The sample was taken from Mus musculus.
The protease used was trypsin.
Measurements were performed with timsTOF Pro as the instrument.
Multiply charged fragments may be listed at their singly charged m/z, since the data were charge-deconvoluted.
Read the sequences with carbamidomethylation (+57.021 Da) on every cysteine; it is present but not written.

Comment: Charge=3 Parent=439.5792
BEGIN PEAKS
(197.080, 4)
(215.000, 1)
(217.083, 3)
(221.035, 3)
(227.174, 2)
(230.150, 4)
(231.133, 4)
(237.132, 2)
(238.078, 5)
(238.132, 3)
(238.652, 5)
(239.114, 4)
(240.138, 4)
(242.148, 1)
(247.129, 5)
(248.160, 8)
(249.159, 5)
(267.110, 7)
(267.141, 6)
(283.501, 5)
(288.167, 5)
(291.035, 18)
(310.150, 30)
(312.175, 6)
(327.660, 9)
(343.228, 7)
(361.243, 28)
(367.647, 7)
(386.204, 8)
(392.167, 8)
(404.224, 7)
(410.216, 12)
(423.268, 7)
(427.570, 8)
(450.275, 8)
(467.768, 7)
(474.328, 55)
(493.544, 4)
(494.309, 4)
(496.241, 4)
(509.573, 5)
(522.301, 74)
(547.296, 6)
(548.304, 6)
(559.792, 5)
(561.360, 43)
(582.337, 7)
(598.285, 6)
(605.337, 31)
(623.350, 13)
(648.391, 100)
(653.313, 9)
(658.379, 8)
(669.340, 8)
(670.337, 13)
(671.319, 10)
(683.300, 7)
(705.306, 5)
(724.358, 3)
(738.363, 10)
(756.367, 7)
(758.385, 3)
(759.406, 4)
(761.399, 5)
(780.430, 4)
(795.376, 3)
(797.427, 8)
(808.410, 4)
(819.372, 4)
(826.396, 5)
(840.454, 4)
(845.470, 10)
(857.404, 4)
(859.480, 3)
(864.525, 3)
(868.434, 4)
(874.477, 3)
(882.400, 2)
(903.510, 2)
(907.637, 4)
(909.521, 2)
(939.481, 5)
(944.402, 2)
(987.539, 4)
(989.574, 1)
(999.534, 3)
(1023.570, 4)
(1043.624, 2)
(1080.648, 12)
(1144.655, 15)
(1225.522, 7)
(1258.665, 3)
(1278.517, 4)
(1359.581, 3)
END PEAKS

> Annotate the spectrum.
248.160 (y2), 361.243 (y3), 474.328 (y4), 561.360 (y5), 648.391 (y6), 623.350 (y11++), 310.150 (b3), 522.301 (b5), 669.340 (b6), 756.367 (b7), 230.150 (y2-H2O), 231.133 (y2-NH3), 343.228 (y3-H2O), 989.574 (y9-H2O), 605.337 (b6-CH4SO), 738.363 (b7-H2O), 494.309 (a5), 227.174 (internal-LI), 237.132 (internal-HV), 239.114 (internal-TH)

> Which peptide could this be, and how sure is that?
ATHVIM[Oxidation]SSLITK
Reliability: 99%

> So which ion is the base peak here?
It is y6 at m/z 648.391: the last 6 residues (SSLITK), charge 1+.

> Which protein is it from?
Putative monooxygenase p33MONOX (P33monox, Q9DBN4), residues 101 to 112 (other genes whose proteins hold it: 1).